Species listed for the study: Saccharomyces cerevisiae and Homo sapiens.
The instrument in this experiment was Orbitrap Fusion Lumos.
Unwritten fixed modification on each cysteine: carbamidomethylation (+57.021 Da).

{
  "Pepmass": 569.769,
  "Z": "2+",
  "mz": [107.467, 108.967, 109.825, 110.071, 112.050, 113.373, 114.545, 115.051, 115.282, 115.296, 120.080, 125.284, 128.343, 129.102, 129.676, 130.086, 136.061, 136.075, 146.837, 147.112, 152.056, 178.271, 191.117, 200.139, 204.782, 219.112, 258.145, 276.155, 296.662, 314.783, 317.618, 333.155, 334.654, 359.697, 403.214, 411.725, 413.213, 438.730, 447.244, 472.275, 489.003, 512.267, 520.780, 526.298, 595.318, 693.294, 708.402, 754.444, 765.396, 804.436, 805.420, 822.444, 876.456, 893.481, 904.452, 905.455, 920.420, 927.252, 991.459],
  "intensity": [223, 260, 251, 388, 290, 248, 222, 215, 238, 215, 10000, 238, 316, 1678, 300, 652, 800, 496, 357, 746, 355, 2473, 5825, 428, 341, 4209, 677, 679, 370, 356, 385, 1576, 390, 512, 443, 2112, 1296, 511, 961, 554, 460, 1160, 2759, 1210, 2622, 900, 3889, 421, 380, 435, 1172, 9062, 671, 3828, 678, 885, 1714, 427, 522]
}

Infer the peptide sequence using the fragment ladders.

Neutral precursor mass: 1137.523 Da, from m/z 569.769 at charge 2+.

The y ions, taken from the C-terminus, build up from water plus a proton (19.018):
y1 147.112: +128.094 = K
y2 276.155: +129.043 = E
y3 413.213: +137.058 = H
y4 526.298: +113.085 = L/I
y5 693.294: +166.996 = S(+79.97)
y7 920.420: +227.126 = a gap that could be A + R, or L/I + N, or Q + V
y8 991.459: +71.039 = A
Beyond the last y ion, up to the whole peptide (MH+): 147.07 = F

b ladder, starting at 1.007 for a proton, read from the N-terminus:
b2 219.112: +218.105 = a gap that could be A + F
b3 333.155: +114.043 = N

Between the cleavages of b 333.155 and y 693.294, by the precursor mass: 113.09 = L/I

Match = FANLS[Phospho]LHEK, mass (calc.) = 1137.522 Da. The ladders do not distinguish L from I.

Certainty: 0.99
Peak annotations:
110.071	immonium H
120.080	immonium F
129.102	y1-18
130.086	y1-17
147.112	y1
191.117	a2
219.112	b2
258.145	y2-18
276.155	y2
333.155	b3
411.725	y7-98^2
413.213	y3
447.244	y8-98^2
520.780	prec-98^2
526.298	y4
595.318	y5-98
693.294	y5
708.402	y6-98
765.396	b7-98
822.444	y7-98
893.481	y8-98
920.420	y7
991.459	y8